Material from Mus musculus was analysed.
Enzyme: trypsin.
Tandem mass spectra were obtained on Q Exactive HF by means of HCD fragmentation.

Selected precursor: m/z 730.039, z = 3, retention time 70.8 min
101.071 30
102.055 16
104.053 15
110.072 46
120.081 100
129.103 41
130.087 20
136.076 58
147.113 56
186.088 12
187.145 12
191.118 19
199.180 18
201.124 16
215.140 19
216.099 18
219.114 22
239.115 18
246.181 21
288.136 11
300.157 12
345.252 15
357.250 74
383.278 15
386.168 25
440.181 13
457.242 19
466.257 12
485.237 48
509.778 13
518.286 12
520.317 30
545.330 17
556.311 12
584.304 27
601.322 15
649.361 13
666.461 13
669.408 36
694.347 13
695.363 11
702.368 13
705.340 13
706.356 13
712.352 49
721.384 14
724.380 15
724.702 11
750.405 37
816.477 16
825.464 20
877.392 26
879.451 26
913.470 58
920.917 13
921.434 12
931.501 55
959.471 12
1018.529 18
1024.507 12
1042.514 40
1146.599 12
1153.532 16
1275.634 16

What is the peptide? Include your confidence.
LLRTGQFDSQEYTEYPLK, high

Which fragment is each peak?
* 101.071 = Q immonium
* 102.055 = E immonium
* 120.081 = F immonium
* 129.103 = y1-18
* 130.087 = y1-17
* 136.076 = Y immonium
* 147.113 = y1
* 186.088 = int GQ
* 199.180 = a2
* 216.099 = int SQ
* 357.250 = y3
* 383.278 = b3
* 457.242 = y7(2+)
* 466.257 = b8(2+)
* 509.778 = b9(2+)
* 520.317 = y4
* 649.361 = y5
* 669.408 = b6
* 750.405 = y6
* 816.477 = b7
* 913.470 = y7
* 931.501 = b8
* 1018.529 = b9
* 1024.507 = y8-18
* 1042.514 = y8
* 1146.599 = b10
* 1153.532 = y9-17
* 1275.634 = b11

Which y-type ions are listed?
y1, y3, y4, y5, y6, y7 and y8.

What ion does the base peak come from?
Peak m/z 120.081 -> F immonium: the immonium ion of phenylalanine.

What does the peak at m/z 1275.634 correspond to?
At m/z 1275.634: b11, corresponding to the first 11 residues (LLRTGQFDSQE), charge 1+.